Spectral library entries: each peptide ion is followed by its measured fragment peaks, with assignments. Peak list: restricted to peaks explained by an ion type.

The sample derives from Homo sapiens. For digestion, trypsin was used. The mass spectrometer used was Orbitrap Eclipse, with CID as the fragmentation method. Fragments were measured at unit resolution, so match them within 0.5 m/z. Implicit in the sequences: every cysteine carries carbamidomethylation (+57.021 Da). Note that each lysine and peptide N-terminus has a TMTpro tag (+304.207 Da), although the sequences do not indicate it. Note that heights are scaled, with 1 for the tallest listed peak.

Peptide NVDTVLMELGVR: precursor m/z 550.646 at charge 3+
pic 946.5 intensité 0.09 <b6>
pic 834.5 intensité 0.06 <b5 isotope>
pic 833.5 intensité 0.29 <b5>
pic 818.5 intensité 0.09 <y7 isotope>
pic 817.5 intensité 0.32 <y7>
pic 738.5 intensité 0.37 <b11^2>
pic 734.5 intensité 0.11 <b4>
pic 716.4 intensité 0.07 <b4-18>
pic 705.4 intensité 0.14 <y6 isotope>
pic 704.4 intensité 0.56 <y6>
pic 689.1 intensité 0.70 <b10^2>
pic 660.5 intensité 1.00 <b9^2>
pic 651.4 intensité 0.06 <b9-18^2>
pic 603.9 intensité 0.73 <b8^2>
pic 574.3 intensité 0.07 <y5 isotope>
pic 573.3 intensité 0.32 <y5>
pic 539.1 intensité 0.44 <b7^2>
pic 473.7 intensité 0.60 <b6^2>
pic 464.9 intensité 0.12 <b6-18^2>
pic 458.9 intensité 0.07 <y8^2>
pic 444.3 intensité 0.18 <y4>
pic 419.3 intensité 0.13 <b1>
pic 417.3 intensité 0.44 <b5^2>
pic 352.7 intensité 0.04 <y6^2>
pic 331.2 intensité 0.52 <y3>
pic 274.2 intensité 0.17 <y2>
pic 175.1 intensité 0.04 <y1>
Certainty: firm, 99%

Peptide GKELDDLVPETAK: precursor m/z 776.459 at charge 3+
pic 1478.9 intensité 0.04 <b8>
pic 1061.7 intensité 0.04 <y7>
pic 948.6 intensité 0.05 <y6>
pic 850.6 intensité 0.11 <y5 isotope>
pic 849.5 intensité 0.48 <y5>
pic 767.6 intensité 0.07 <y11^2>
pic 740.0 intensité 1.00 <b8^2>
pic 690.5 intensité 0.25 <b7^2>
pic 633.8 intensité 0.15 <b6^2>
pic 623.4 intensité 0.05 <y3>
pic 576.4 intensité 0.09 <b5^2>
pic 522.3 intensité 0.04 <y2>
pic 452.2 intensité 0.05 <y1 isotope>
pic 451.3 intensité 0.16 <y1>
Certainty: firm, 99%

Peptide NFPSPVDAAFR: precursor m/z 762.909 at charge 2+
pic 1351.8 intensité 0.07 <b10 isotope>
pic 1350.7 intensité 0.15 <b10>
pic 1203.6 intensité 0.13 <b9>
pic 1132.6 intensité 0.05 <b8>
pic 1107.6 intensité 0.27 <y10 isotope>
pic 1106.6 intensité 0.52 <y10>
pic 1062.6 intensité 0.16 <b7 isotope>
pic 1061.5 intensité 1.00 <b7>
pic 1044.5 intensité 0.05 <b7-17>
pic 960.5 intensité 0.22 <y9 isotope>
pic 959.5 intensité 0.74 <y9>
pic 947.5 intensité 0.06 <b6 isotope>
pic 946.5 intensité 0.15 <b6>
pic 862.4 intensité 0.05 <y8>
pic 775.4 intensité 0.08 <y7>
pic 753.8 intensité 0.22 <precursor-18^2>
pic 750.5 intensité 0.15 <b4>
pic 732.5 intensité 0.10 <b4-18>
pic 579.4 intensité 0.06 <y5>
pic 567.4 intensité 0.05 <b2 isotope>
pic 566.4 intensité 0.51 <b2>
pic 538.3 intensité 0.17 <a2>
pic 465.2 intensité 0.09 <y4 isotope>
pic 464.3 intensité 0.97 <y4>
pic 420.2 intensité 0.08 <b1 isotope>
pic 419.3 intensité 0.29 <b1>
pic 305.2 intensité 0.07 <y2-17>
Certainty: firm, 99%

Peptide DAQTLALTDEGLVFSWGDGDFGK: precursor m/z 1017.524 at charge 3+
pic 1419.8 intensité 0.30 <y10 or b11>
pic 1273.7 intensité 0.19 <y9 isotope>
pic 1272.6 intensité 0.35 <y9>
pic 1118.7 intensité 0.15 <b8>
pic 999.4 intensité 0.47 <y7>
pic 933.7 intensité 0.27 <b15^2>
pic 904.5 intensité 0.34 <b6>
pic 890.3 intensité 0.49 <b14^2>
pic 833.5 intensité 0.13 <b5>
pic 827.5 intensité 0.15 <y5>
pic 816.7 intensité 1.00 <y12^2 or b13^2>
pic 767.2 intensité 0.69 <b12^2>
pic 710.7 intensité 0.66 <b11^2>
pic 655.4 intensité 0.14 <y3>
pic 508.4 intensité 0.22 <y2>
pic 451.4 intensité 0.29 <y1>
Certainty: firm, 99%

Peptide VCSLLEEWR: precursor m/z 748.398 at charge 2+
pic 1136.7 intensité 0.21 <b7 isotope>
pic 1135.6 intensité 1.00 <b7>
pic 1092.5 intensité 0.64 <y8>
pic 1006.6 intensité 0.49 <b6>
pic 877.5 intensité 0.28 <b5>
pic 490.3 intensité 0.21 <y3>
pic 404.3 intensité 0.21 <b1>
pic 361.2 intensité 0.58 <y2>
Certainty: firm, 99%